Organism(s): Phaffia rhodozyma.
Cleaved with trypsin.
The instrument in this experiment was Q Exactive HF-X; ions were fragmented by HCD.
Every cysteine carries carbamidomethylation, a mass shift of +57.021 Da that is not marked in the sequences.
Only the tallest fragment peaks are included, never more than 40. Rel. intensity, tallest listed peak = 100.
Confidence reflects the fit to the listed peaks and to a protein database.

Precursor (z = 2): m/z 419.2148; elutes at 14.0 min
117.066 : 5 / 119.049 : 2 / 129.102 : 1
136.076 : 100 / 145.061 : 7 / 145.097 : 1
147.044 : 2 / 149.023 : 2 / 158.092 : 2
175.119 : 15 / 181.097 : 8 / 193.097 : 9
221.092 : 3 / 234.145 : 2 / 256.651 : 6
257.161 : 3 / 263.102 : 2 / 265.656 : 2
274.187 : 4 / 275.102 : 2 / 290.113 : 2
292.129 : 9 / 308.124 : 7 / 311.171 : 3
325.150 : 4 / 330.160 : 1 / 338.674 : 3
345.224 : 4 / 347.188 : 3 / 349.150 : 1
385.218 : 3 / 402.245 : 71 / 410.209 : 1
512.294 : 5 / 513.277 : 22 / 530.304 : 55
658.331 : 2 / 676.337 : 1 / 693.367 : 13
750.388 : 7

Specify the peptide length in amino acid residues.
8 residues long.

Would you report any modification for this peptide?
None to report.

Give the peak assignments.
y1 +R = 175.119, y2 +V = 274.187, y3 +A = 345.224, y4 +G = 402.245, y5 +Q = 530.304, y5++ = 265.656, y6 +Y = 693.367, y6++ = 347.188, y7 +G = 750.388, b2 +SG = 145.061, b3 +Y = 308.124, y1-NH3 = 158.092, y2-NH3 = 257.161, y4-NH3 = 385.218, y5-NH3 = 513.277, y6-NH3 = 676.337, y6-NH3++ = 338.674, b3-H2O = 290.113, a2 = 117.066, p-H2O++ = 410.209, internal GY-CO = 193.097, internal GY = 221.092, internal YQ = 292.129, internal GYQ = 349.150, Imm-Y = 136.076

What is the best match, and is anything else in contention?
SGYQGAVR (confidence 99%)

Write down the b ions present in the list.
b2 and b3.